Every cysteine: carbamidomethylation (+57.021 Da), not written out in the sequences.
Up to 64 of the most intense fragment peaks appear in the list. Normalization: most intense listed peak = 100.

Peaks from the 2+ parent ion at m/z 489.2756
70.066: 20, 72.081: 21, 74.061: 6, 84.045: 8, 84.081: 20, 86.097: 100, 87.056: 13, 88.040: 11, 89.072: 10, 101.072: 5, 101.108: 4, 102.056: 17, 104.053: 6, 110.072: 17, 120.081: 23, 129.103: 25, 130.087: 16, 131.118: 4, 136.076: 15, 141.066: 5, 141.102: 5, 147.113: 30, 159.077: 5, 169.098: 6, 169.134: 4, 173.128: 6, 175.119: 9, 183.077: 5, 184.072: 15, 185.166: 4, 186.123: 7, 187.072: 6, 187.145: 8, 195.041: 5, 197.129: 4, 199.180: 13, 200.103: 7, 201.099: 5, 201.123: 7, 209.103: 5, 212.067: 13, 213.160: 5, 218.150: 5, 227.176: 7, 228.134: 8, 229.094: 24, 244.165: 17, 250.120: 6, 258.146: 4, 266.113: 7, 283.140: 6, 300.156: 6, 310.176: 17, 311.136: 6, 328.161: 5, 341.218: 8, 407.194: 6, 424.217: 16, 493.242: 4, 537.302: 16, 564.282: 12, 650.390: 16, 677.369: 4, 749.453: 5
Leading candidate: NNVLINYK
Estimated confidence: near certain
Elemental formula: C44H72N12O13
Error: +2.5 ppm
Backbone bonds with an ion: 6 of 7
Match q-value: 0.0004
Organism: Caenorhabditis elegans
Order taken from the database: none
Identified fragments: immonium V at 72.08, immonium K-NH3 at 84.08, immonium L/I at 86.10, a1 at 87.06, immonium K at 101.11, y1-H2O at 129.10, y1-NH3 at 130.09, immonium Y at 136.08, y1 at 147.11, int. VL-CO at 185.17, int. LI-CO at 199.18, a2 at 201.10, b2-NH3 at 212.07, int. VL at 213.16, int. LI at 227.18, int. IN at 228.13, b2 at 229.09, y2 at 310.18, b3-NH3 at 311.14, b3 at 328.16, int. LIN at 341.22, y3-NH3 at 407.19, y3 at 424.22, y4 at 537.30, y5 at 650.39, y6 at 749.45

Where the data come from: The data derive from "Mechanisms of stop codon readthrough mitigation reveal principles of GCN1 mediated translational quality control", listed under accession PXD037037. Species in the dataset: Caenorhabditis elegans and Homo sapiens. Protease used: trypsin. Instrument: Q Exactive HF; fragmentation: HCD.